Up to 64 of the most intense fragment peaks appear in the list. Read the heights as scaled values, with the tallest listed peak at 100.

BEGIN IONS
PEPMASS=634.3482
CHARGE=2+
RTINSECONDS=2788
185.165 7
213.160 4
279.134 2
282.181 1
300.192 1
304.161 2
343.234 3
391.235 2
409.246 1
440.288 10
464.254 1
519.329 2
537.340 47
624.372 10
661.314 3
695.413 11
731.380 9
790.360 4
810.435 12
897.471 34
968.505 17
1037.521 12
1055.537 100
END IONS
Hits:
- VLSASDASPPPVK 99%
PTMs: none; Chemical formula: C56H94N14O19; Share of listed intensity explained: 92%; From protein: Basement membrane-specific heparan sulfate proteoglycan core protein (HSPG2, P98160); Protein positions: 2042-2054
Fragment assignments: 343.234 is y3, 440.288 is y4, 537.340 is y5, 624.372 is y6, 695.413 is y7, 810.435 is y8, 897.471 is y9, 968.505 is y10, 1055.537 is y11, 213.160 is b2, 300.192 is b3, 1037.521 is y11-H2O, 282.181 is b3-H2O, 185.165 is a2, 391.235 is int. PPPV

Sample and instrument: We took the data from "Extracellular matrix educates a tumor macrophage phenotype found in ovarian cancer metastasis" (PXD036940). This one is from Homo sapiens. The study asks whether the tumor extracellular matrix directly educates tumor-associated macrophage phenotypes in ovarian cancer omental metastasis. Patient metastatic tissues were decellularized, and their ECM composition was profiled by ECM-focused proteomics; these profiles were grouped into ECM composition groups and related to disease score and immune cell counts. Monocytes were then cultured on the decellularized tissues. Sample details: clinical group: ovarian cancer metastasis; extract: ECM enrichment, urea solubilization, trypsin digest. Peptides were generated by digestion with trypsin. Which instrument? Q Exactive.